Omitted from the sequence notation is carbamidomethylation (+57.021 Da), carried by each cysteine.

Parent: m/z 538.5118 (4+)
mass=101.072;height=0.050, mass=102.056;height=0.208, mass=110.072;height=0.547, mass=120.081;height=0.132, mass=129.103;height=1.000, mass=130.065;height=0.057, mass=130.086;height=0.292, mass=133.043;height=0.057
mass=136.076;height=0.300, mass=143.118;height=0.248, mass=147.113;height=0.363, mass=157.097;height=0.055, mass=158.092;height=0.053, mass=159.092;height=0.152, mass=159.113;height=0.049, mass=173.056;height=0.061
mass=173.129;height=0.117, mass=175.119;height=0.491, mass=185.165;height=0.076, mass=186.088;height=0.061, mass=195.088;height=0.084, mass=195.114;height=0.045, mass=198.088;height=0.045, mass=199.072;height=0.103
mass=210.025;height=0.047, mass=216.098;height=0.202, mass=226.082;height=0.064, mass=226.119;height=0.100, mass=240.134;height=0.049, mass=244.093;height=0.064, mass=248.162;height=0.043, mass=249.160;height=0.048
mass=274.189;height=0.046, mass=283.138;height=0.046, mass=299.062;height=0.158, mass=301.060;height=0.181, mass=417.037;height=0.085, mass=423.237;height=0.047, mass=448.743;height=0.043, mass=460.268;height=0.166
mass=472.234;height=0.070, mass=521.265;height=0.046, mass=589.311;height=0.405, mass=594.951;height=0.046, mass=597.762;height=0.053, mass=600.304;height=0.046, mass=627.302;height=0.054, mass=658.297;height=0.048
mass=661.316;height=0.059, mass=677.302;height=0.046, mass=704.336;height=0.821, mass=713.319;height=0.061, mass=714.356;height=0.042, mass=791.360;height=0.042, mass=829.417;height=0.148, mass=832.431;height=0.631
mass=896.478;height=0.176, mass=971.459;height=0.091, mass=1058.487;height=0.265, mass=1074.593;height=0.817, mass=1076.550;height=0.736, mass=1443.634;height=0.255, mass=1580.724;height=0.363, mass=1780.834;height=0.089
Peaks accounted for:
- y1, 175.119
- y6, 677.302
- y10^2, 600.304
- y13, 1580.724
- y15, 1780.834
- y16^3, 627.302
- b2, 173.056
- y1-NH3, 158.092
- y12-H2O^2, 713.319
- imm(E), 102.056
- imm(H), 110.072
- imm(C(cam)), 133.043
Interpretation: DGVVSLHEDKKHECEVGGR (fairly high)
Modifications: only the fixed ones | Calculated mass: 2150.0175 Da | Matched intensity: 18% | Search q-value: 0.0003 | Order not fixed by the main ion series: D1-G2, S5-L6, H7-D9, K10-E13, C14-G18

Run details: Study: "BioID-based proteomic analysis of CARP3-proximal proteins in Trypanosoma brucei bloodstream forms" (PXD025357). Sample from Trypanosoma brucei. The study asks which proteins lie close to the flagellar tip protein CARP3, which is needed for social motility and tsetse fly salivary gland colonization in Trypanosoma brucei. Sample details: material: cells; time: bloodstream form. The proteins were cleaved with trypsin. These spectra were measured on Q Exactive. Peaks come from MaxQuant's processed lists, in which most multiply charged fragments are given as 1+.